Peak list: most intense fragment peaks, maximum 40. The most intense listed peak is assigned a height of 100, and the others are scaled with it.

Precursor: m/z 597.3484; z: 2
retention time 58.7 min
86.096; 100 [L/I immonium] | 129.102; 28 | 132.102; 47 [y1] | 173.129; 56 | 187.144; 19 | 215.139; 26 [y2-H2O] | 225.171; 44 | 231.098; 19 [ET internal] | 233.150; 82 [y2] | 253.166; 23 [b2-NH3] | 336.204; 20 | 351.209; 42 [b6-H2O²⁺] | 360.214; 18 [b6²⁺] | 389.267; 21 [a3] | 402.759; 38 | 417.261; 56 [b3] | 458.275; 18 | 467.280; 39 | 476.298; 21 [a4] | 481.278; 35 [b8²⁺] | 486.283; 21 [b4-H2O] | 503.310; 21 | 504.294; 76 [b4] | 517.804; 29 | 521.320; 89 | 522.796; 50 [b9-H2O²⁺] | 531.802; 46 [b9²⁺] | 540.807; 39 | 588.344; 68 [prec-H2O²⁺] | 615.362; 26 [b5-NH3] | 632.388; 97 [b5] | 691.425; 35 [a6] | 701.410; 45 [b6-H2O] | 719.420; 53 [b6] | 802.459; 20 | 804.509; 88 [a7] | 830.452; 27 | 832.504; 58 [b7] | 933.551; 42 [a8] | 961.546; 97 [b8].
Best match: RLFSKSIETL (confidence 0.99)
Monoisotopic mass: 1192.6816 Da | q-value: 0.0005 | Source protein: SUMO-activating enzyme subunit 2 (UBA2, Q9UBT2) | Residues: 320-329

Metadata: This sample is of Homo sapiens origin. Sample conditions: run type: fraction series; strain: SK-N-MC expressing HLA-A*02:01; material: cells; health: Ewing sarcoma; treatment: interferon gamma; dose: 100 IU/mL; time: 24 h; extract: HLA class I peptides (bb7.2 immunoprecipitation); fraction: 2. Was there a digestion step? No, the peptides were measured without protease treatment. Note that the data were acquired on Orbitrap Fusion with HCD fragmentation.